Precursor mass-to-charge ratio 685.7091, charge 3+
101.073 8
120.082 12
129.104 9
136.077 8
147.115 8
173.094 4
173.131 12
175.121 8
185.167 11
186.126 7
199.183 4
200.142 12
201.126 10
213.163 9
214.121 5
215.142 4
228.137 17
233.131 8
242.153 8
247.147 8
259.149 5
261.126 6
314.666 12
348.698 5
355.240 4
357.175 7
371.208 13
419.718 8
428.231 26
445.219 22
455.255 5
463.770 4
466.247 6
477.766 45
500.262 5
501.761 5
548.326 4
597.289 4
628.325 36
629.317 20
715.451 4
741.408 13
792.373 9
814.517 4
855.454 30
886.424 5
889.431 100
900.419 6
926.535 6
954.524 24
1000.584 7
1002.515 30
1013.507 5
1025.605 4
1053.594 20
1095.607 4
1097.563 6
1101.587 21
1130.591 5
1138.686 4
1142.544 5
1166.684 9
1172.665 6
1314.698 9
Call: RASANQINVVLPYYGYAR, probability 99%
Error: +17.4 ppm; Cleavages seen: 11 of 17; Measured neutral mass: 2054.105 Da
Peaks accounted for:
175.121,y1
466.247,y4
629.317,y5
792.373,y6
889.431,y7
445.219,y7^2
1002.515,y8
501.761,y8^2
1101.587,y9
1314.698,y11
500.262,b5
628.325,b6
314.666,b6^2
741.408,b7
371.208,b7^2
855.454,b8
428.231,b8^2
954.524,b9
477.766,b9^2
1053.594,b10
1166.684,b11
419.718,b8-NH3^2
926.535,a9
1025.605,a10
1138.686,a11
185.167,internal VL-CO
186.126,internal NV-CO
200.142,internal IN-CO
213.163,internal VL
214.121,internal NV
228.137,internal IN
233.131,internal PY-CO
242.153,internal QI
261.126,internal PY
101.073,Q immonium
136.077,Y immonium

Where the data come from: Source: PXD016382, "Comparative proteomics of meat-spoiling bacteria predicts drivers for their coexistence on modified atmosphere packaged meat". Conditions of this sample: material: bacterial cells; medium: meat simulation medium; time: exponential growth phase. Protein digestion was performed with trypsin. Instrument: Q Exactive HF-X (fragmentation by HCD).